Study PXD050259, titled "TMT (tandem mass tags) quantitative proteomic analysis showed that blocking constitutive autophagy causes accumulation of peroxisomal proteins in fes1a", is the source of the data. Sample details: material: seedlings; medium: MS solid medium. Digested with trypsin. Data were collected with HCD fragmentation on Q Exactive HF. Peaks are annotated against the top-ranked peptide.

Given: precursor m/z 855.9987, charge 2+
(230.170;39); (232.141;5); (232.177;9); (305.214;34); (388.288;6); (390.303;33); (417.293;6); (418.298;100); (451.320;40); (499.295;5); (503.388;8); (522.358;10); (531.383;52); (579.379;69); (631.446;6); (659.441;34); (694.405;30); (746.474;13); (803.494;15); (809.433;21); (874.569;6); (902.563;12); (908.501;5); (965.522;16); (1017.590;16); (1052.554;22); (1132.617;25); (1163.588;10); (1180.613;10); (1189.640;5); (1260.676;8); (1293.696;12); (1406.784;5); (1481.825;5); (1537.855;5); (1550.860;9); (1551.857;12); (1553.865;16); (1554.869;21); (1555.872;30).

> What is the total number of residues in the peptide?
Length: 11 residues.

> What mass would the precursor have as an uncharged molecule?
A neutral mass of 1709.983 Da follows from (m/z − 1.00728) × 2.

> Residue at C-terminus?
Lysine, written K.

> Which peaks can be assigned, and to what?
y1 +K(tmtpro) = 451.320 | y2 +A = 522.358 | y3 +G = 579.379 | y4 +D = 694.405 | y5 +D = 809.433 | y6 +V = 908.501 | y7 +G = 965.522 | y8 +S = 1052.554 | y9 +Q = 1180.613 | y10 +I = 1293.696 | b1 +(tmtpro)-L = 418.298 | b2 +I = 531.383 | b3 +Q = 659.441 | b4 +S = 746.474 | b5 +G = 803.494 | b6 +V = 902.563 | b7 +D = 1017.590 | b8 +D = 1132.617 | b9 +G = 1189.640 | b10 +A = 1260.676 | y9-NH3 = 1163.588 | a1 = 390.303 | a2 = 503.388 | a3 = 631.446 | a6 = 874.569 | intact tag = 305.214

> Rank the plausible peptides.
* (tmtpro)-LIQSGVDDGAK(tmtpro) - very strong, 99%

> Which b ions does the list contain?
b1, b2, b3, b4, b5, b6, b7, b8, b9 and b10.